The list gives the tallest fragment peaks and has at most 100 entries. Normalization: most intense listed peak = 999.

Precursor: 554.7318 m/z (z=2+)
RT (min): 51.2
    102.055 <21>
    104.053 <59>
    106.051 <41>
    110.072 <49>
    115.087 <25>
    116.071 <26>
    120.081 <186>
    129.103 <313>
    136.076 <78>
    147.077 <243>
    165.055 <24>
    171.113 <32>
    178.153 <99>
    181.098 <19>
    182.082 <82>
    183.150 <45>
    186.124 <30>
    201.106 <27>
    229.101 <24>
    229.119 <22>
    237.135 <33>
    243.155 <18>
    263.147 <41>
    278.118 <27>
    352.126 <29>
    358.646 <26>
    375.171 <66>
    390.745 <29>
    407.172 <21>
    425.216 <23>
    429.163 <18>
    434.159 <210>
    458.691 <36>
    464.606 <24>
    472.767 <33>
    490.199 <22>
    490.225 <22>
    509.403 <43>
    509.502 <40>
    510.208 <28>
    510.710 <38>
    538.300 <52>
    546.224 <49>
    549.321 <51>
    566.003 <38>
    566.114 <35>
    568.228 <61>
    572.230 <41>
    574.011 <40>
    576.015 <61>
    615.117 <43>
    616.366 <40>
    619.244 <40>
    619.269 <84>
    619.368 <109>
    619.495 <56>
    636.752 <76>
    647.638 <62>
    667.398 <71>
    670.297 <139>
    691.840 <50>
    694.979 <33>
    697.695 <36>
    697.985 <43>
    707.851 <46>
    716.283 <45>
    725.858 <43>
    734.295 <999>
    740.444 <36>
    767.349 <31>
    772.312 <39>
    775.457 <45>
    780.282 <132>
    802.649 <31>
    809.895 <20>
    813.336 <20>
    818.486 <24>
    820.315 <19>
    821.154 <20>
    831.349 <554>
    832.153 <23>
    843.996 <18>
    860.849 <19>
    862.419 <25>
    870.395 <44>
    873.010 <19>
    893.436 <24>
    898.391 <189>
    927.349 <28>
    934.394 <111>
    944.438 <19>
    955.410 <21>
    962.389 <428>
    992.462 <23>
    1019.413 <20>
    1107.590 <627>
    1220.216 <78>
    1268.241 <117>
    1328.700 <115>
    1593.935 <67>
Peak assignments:
102.055: imm(E)
104.053: imm(M)
147.077: y2
278.118: y3
358.646: b5-H2O^2
375.171: y4
407.172: b6-H2O^2
490.199: y5
490.225: b3
510.208: b8^2
546.224: precursor-NH3^2
619.244: y6
619.269: b4
670.297: b5-CH4SO
716.283: b5-H2O
734.295: b5
767.349: b6-CH4SO
813.336: b6-H2O
831.349: b6
898.391: b7-CH4SO
934.394: a7
955.410: b8-CH4SO
962.389: b7
1019.413: b8
Likeliest peptide: RM[Oxidation]WEDPMGA
ID confidence: confident
PTMs: oxidation on M2; Calculated monoisotopic mass: 1107.4478 Da; Intensity explained: 42%; Bonds covered: 6 of 8; From protein: A-kinase anchor protein 8-like (AKAP8L, Q9ULX6); Protein's organism: Homo sapiens; Stretches of unproven order: R1-W3

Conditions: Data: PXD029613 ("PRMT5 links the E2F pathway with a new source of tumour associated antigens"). Taxonomy: Homo sapiens. Experimental condition: strain: HCT116; material: colon cancer cells. The workflow contained no protease digestion step. Which instrument? Orbitrap Fusion Lumos.